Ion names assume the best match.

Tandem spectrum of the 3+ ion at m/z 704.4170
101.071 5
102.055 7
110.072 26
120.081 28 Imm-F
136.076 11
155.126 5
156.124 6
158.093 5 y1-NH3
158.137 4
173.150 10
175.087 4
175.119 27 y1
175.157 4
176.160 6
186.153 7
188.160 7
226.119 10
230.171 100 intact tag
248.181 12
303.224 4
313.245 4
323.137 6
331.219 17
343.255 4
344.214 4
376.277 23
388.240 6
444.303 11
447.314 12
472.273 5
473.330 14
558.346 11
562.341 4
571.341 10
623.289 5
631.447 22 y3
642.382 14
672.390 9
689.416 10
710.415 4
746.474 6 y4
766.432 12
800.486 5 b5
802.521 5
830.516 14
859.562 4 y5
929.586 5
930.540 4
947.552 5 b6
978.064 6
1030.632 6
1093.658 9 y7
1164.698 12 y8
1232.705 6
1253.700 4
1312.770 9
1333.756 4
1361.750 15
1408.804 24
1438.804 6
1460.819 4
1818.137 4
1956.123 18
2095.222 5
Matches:
1. TLNNK(tmt)FASFIDK(tmt)VR: confident
Modifications: a TMT 6/10/11-plex tag on K5 and a TMT 6/10/11-plex tag on K12
Formula: C91[13C]8H161N23[15N]2O25
Calculated mass: 2110.2305 Da
Share of listed intensity explained: 33%
Bonds covered: 7 of 13
Measured neutral mass: 2110.229 Da

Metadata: The sample was obtained from Homo sapiens. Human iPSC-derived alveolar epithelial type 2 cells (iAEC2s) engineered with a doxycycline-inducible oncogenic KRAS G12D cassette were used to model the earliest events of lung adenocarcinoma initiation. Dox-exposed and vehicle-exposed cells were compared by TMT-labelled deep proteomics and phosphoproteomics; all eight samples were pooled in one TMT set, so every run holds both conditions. Sample conditions: strain: iPSC line with NKX2-1 GFP and SFTPC tdTomato reporters; material: iPSC-derived alveolar epithelial type 2 cells; genotype: doxycycline-inducible KRAS G12D in AAVS1; extract: whole proteome; tmt mix: doxycycline vs vehicle. Cleavage enzyme: trypsin. Instrument used: Q Exactive HF-X. The peak lists were processed by MaxQuant, which moves fragments of known charge to their 1+ m/z.